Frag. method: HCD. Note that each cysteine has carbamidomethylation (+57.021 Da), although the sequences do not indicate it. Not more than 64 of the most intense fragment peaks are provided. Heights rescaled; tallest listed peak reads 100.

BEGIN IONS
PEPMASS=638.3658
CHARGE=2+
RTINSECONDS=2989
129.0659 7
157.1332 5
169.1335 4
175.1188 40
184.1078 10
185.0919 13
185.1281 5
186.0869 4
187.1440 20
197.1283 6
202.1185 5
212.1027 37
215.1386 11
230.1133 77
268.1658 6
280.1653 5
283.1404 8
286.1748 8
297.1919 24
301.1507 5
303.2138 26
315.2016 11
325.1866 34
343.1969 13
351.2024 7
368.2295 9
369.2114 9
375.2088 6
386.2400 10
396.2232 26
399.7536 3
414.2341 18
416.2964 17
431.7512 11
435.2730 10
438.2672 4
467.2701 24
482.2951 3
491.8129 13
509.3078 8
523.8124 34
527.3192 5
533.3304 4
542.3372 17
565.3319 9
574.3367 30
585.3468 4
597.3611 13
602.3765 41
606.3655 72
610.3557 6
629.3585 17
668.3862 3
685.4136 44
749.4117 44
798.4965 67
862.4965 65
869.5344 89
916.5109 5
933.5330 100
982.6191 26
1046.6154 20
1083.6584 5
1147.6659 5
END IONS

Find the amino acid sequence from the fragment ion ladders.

Precursor m/z 638.3658, charge 2+, neutral mass 1274.717 Da.

The y series goes from the C-terminus, and its starting value is water plus a proton (19.018):
y1 175.1188: +156.1010 = R
y2 303.2138: +128.0950 = K
y3 416.2964: +113.0826 = L/I
y4 602.3765: +186.0801 = W
y5 749.4117: +147.0352 = M(+15.99)
y6 862.4965: +113.0848 = L/I
y7 933.5330: +71.0365 = A
y8 1046.6154: +113.0824 = L/I
y9 1147.6659: +101.0505 = T
Remaining mass between the last y ion and MH+: 128.06 = a gap, perhaps Q, or A + G

The b series goes from the N-terminus, and its starting value is a proton (1.007):
b ion 129.0659: +128.0586 = a gap, perhaps Q, or A + G
b ion 230.1133: +101.0474 = T
b ion 343.1969: +113.0836 = L/I
b ion 414.2341: +71.0372 = A
b ion 527.3192: +113.0851 = L/I

Combined: <128.0586>TLALM[Oxidation]WLKR. These steps give only the mass of each gap. L = Leu or Ile.

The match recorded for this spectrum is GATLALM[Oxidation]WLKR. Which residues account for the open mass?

Gap 128.0586 -> GA (128.059)
The whole peptide comes to 1274.717 Da, against 1274.717 measured.

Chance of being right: 99%
Fragment matches:
- 175.1188: y1
- 303.2138: y2
- 416.2964: y3
- 602.3765: y4
- 749.4117: y5
- 375.2088: y5^2+
- 862.4965: y6
- 431.7512: y6^2+
- 933.5330: y7
- 467.2701: y7^2+
- 1046.6154: y8
- 523.8124: y8^2+
- 1147.6659: y9
- 574.3367: y9^2+
- 129.0659: b2
- 230.1133: b3
- 343.1969: b4
- 414.2341: b5
- 527.3192: b6
- 585.3468: y4-NH3
- 685.4136: y5-CH4SO
- 798.4965: y6-CH4SO
- 399.7536: y6-CH4SO^2+
- 869.5344: y7-CH4SO
- 916.5109: y7-NH3
- 435.2730: y7-CH4SO^2+
- 982.6191: y8-CH4SO
- 491.8129: y8-CH4SO^2+
- 542.3372: y9-CH4SO^2+
- 565.3319: y9-H2O^2+
- 212.1027: b3-H2O
- 325.1866: b4-H2O
- 396.2232: b5-H2O
- 509.3078: b6-H2O
- 610.3557: b7-CH4SO
- 202.1185: a3
- 315.2016: a4
- 386.2400: a5
- 606.3655: p-CH4SO^2+
- 629.3585: p-H2O^2+
- 157.1332: internal-LA-CO
- 185.1281: internal-LA
- 187.1440: internal-TL-CO
- 197.1283: internal-TL-H2O
- 215.1386: internal-TL
- 268.1658: internal-ATL-H2O
- 286.1748: internal-ATL